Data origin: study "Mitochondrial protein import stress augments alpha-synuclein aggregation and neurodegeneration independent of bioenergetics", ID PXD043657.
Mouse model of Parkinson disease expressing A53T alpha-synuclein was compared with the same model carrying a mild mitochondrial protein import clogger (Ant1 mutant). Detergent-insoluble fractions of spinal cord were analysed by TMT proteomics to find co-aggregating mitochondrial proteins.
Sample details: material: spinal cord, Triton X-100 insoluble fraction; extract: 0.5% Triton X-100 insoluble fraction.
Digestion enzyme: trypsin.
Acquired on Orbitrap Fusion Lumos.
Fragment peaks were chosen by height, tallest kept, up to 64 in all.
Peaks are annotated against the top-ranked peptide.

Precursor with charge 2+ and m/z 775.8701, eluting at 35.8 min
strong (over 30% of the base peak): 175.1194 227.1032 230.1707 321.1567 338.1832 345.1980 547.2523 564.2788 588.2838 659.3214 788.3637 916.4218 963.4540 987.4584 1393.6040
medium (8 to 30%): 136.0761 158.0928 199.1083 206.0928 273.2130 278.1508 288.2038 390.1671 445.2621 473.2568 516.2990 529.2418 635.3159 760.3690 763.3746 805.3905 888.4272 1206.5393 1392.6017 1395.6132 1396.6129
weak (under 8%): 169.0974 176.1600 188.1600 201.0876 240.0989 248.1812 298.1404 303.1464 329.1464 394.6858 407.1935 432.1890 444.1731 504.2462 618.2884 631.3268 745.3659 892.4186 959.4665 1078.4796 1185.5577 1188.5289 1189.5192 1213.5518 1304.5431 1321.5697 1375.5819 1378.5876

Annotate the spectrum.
{"y1": 175.1194, "y2": 338.1832, "y4": 564.2788, "y5": 635.3159, "y6": 763.3746, "y7": 892.4186, "y8": 963.4540, "y9": 1078.4796, "y10": 1206.5393, "b1": 345.1980, "b2": 473.2568, "b3": 588.2838, "b4": 659.3214, "b5": 788.3637, "b6": 916.4218, "b7": 987.4584, "b9": 1213.5518, "y1-NH3": 158.0928, "y2-NH3": 321.1567, "y4-NH3": 547.2523, "y5-NH3": 618.2884, "y6-H2O": 745.3659, "y10-H2O": 1188.5289, "y10-NH3": 1189.5192, "a2": 445.2621, "a4": 631.3268, "a5": 760.3690, "a6": 888.4272, "a7": 959.4665, "a9": 1185.5577, "internal AP": 169.0974, "internal PE-CO": 199.1083, "internal AE": 201.0876, "internal PE": 227.1032, "internal APE": 298.1404, "internal AEQ": 329.1464, "internal PEY": 390.1671, "internal QDAE": 444.1731, "Imm-Y": 136.0761, "intact tag": 230.1707}

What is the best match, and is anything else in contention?
[TMT6plex]-DQDAEQAPEYR, 99%

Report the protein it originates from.
Myelin-oligodendrocyte glycoprotein (Mog, Q61885), residues 84 to 94.

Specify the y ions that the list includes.
y1, y2, y4, y5, y6, y7, y8, y9 and y10.

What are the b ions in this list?
b1, b2, b3, b4, b5, b6, b7 and b9.

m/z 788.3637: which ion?
At m/z 788.3637: b5, corresponding to the first 5 residues (DQDAE), charge 1+.